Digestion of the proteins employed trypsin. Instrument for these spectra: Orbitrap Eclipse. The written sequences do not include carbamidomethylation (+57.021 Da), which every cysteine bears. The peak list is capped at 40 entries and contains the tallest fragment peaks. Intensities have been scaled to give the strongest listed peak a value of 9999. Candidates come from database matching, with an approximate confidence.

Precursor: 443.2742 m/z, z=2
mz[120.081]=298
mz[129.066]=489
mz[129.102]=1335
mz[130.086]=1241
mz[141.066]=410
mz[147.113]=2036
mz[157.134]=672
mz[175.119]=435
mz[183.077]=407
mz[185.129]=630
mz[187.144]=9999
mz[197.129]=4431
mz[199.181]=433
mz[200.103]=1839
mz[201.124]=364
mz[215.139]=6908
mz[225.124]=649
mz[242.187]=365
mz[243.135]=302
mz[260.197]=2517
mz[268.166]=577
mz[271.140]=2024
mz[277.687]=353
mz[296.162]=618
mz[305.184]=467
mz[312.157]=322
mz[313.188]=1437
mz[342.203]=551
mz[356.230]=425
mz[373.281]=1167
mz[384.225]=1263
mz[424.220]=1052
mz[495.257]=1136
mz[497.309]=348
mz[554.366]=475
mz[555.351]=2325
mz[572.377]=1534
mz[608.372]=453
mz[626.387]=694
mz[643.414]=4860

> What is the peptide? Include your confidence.
ELAQALLK [secure]

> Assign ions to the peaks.
147.113 is y(1) | 260.197 is y(2) | 373.281 is y(3) | 572.377 is y(5) | 643.414 is y(6) | 243.135 is b(2) | 129.102 is y(1)-H2O | 130.086 is y(1)-NH3 | 242.187 is y(2)-H2O | 555.351 is y(5)-NH3 | 626.387 is y(6)-NH3 | 225.124 is b(2)-H2O | 296.162 is b(3)-H2O | 424.220 is b(4)-H2O | 495.257 is b(5)-H2O | 215.139 is a(2) | 157.134 is int. LA-CO | 185.129 is int. LA | 200.103 is int. AQ | 271.140 is int. AQA | 313.188 is int. LAQ | 384.225 is int. LAQA

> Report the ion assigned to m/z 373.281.
That peak, m/z 373.281, is y(3): the last 3 residues (LLK), charge 1+.